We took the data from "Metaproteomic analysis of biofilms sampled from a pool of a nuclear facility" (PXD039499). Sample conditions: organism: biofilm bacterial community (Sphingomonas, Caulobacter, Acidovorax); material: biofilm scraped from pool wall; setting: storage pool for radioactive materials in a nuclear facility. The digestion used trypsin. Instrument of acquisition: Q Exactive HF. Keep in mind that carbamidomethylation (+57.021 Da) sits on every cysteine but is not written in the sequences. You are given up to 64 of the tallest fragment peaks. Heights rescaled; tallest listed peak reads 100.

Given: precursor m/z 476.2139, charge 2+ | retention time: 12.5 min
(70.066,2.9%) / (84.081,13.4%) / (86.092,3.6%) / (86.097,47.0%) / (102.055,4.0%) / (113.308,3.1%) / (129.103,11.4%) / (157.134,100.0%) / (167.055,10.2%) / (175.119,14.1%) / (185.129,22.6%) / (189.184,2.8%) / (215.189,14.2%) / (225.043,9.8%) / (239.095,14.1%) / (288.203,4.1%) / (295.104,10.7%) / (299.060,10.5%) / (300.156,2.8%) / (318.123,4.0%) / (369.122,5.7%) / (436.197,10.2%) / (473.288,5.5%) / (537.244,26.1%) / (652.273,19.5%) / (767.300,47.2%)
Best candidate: ALDDTTCR
Confidence in the match: confident, 99%
Formula: C36H62N12O16S
Calculated mass: 950.4127 Da
Cleavages seen: 5 of 7
Neutral mass: 950.413 Da
Ions assigned: 86.097 imm L/I, 157.134 a(2), 175.119 y(1), 185.129 b(2), 300.156 b(3), 318.123 y(2)-NH3, 436.197 y(3), 537.244 y(4), 652.273 y(5), 767.300 y(6)